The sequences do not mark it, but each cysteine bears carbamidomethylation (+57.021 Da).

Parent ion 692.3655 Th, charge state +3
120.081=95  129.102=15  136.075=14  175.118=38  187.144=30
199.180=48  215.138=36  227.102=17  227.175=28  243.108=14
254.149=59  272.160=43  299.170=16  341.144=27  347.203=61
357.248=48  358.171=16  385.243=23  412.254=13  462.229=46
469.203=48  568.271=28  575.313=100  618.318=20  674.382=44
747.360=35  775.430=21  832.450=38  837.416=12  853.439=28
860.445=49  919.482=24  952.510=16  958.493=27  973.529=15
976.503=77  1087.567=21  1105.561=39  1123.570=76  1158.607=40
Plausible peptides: unidentified
Measured neutral mass: 2074.075 Da

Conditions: Experimental condition: organism: Homo sapiens; material: ancient dental calculus; protein fraction: insoluble (GuHCl). Proteolysis: trypsin.